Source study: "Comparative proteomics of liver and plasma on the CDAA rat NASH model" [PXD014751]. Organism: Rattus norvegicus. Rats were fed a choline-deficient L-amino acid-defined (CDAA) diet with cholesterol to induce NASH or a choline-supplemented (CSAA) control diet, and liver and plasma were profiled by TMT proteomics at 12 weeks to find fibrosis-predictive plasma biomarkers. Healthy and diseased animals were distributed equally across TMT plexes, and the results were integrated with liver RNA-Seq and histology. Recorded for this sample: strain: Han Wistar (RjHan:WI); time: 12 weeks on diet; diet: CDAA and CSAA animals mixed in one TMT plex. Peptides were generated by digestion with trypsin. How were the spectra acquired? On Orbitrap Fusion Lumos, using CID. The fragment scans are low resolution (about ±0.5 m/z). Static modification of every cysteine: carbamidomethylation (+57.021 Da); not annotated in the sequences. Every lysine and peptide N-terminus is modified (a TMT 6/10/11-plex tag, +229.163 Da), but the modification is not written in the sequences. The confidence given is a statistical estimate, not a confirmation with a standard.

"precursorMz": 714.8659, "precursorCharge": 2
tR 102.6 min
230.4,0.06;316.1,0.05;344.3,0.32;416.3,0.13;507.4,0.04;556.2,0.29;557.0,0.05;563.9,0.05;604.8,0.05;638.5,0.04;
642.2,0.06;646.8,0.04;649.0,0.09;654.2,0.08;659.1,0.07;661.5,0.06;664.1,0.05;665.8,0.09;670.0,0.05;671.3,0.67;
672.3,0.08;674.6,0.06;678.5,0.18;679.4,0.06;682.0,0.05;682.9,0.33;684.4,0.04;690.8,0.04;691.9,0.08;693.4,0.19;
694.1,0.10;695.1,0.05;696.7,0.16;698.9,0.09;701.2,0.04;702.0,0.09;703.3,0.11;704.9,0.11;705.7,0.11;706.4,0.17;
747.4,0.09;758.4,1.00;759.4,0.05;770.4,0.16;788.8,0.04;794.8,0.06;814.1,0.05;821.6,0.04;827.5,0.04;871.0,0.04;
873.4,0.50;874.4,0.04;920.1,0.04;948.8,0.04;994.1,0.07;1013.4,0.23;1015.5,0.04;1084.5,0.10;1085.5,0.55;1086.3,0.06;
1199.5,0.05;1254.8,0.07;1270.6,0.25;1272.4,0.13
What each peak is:
| m/z | ion |
|---|---|
| 416.3 | y4 |
| 758.4 | y8 |
| 873.4 | y9 +D |
| 1085.5 | y11 +PD |
| 344.3 | b1 +N |
| 556.2 | b3 +PD |
| 671.3 | b4 +D |
| 770.4 | b5 +V |
| 827.5 | b6 +G |
| 1013.4 | b8 +GE |
| 1084.5 | b9 +A |
| 654.2 | b4-17 |
| 672.3 | b4+i |
| 759.4 | y8+i |
| 874.4 | y9+i |
| 1086.3 | y11+i |
Interpretation: NPDDVGGEALGR
How sure: 0.99
Modified residues: only the fixed ones
Molecular formula: C56[13C]4H98N17[15N]O22
Calculated monoisotopic mass: 1427.7208 Da
Precursor error: -2.5 ppm
Matched intensity: 52%
Bond coverage: 7 of 11
Precursor neutral mass: 1427.717 Da
Peptide ends: one end was not made by the enzyme
Order not shown by the fragments: P2-D3, G7-E8, L10-R12